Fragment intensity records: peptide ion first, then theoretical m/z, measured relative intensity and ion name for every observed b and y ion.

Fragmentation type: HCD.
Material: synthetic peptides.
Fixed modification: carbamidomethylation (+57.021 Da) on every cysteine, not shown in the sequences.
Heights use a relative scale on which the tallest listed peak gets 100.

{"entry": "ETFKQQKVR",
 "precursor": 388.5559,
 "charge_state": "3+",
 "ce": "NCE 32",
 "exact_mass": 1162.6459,
 "mz": [175.119,274.187,329.703,393.751,402.282,467.285,517.809,530.341,634.320,658.399,786.494],
 "intensity": [77,94,4,73,57,39,12,55,4,100,17],
 "ion": ["y1+","y2+","y5++","y6++","y3+","y7++","y8++","y4+","b5+","y5+","y6+"]}

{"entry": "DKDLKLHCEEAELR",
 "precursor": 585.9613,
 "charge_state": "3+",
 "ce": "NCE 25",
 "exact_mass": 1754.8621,
 "mz": [175.119,244.129,288.203,357.213,359.156,417.246,425.743,453.703,472.240,488.283,505.758,522.232,570.279,578.774,600.335,617.325,634.801,642.822,670.319,699.364,713.419,734.840,746.368,756.877,791.383,850.478,906.399,1043.458,1156.542],
 "intensity": [4,15,33,1,11,2,14,13,5,7,9,14,12,15,3,10,9,17,5,55,3,30,10,100,3,4,11,3,2],
 "ion": ["y1+","b2+","y2+","b6++","b3+","y3+","b7++","y7++","b4+","y4+","b8++","y8++","b9++","y9++","b5+","y5+","b10++","y10++","b11++","y11++","b6+","b12++","y6+","y12++","b13++","b7+","y7+","y8+","y9+"]}

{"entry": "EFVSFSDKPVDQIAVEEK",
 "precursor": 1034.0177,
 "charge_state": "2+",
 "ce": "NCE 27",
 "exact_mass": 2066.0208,
 "mz": [276.155,277.118,405.198,504.266,575.304,846.428,896.444,1127.594,1255.689,1457.748],
 "intensity": [30,34,35,21,28,34,25,100,24,20],
 "ion": ["y2+","b2+","y3+","y4+","y5+","y15++","b16++","y10+","y11+","y13+"]}

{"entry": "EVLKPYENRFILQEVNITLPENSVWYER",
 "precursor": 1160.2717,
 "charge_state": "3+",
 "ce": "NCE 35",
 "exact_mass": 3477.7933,
 "mz": [175.119,229.118,304.162,342.202,467.225,567.350,590.275,638.838,646.817,653.304,751.922,752.373,815.951,839.405,859.456,880.473,930.007,953.448,987.028,1043.570,1082.490,1179.543,1292.627,1310.680,1393.675,1456.733,1502.837,1505.259,1506.759,1569.306,1620.802,1719.870,1759.938],
 "intensity": [19,72,3,13,8,2,10,2,2,13,3,8,4,7,2,11,4,18,8,2,8,100,23,3,35,3,3,26,55,2,12,5,2],
 "ion": ["y1+","b2+","y2+","b3+","y3+","b5+","y9++","b10++","y10++","y4+","b12++","y5+","b13++","y6+","b7+","b14++","b15++","y7+","b16++","b17++","y8+","y9+","y10+","y21++","y11+","y23++","b12+","y24++","y12+","y25++","y13+","y14+","b14+"]}

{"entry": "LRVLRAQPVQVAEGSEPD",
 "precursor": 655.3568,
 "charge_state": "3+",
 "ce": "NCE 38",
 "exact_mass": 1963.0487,
 "mz": [134.045,231.098,270.192,319.727,355.245,360.140,369.261,419.275,467.801,482.345,517.335,581.364,630.899,638.446,666.417,709.483,730.938,759.449,802.965,837.542,867.487,1033.663,1161.721,1260.790,1331.827],
 "intensity": [4,100,2,1,1,1,1,2,1,1,5,18,10,1,10,1,13,9,8,1,15,1,1,1,1],
 "ion": ["y1+","y2+","b2+","b5++","b6++","y3+","b3+","b7++","b8++","b4+","b9++","b10++","b11++","b5+","b12++","b6+","b13++","b14++","b15++","b7+","b16++","b9+","b10+","b11+","b12+"]}

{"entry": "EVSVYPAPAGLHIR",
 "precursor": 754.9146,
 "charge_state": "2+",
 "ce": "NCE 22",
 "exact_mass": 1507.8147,
 "mz": [175.119,316.150,415.219,466.277,547.809,578.282,640.859,746.372,763.457,834.494,931.547,1094.611,1280.711],
 "intensity": [3,3,14,10,14,16,10,7,11,4,100,27,2],
 "ion": ["y1+","b3+","b4+","y9++","y10++","b5+","y12++","b7+","y7+","y8+","y9+","y10+","y12+"]}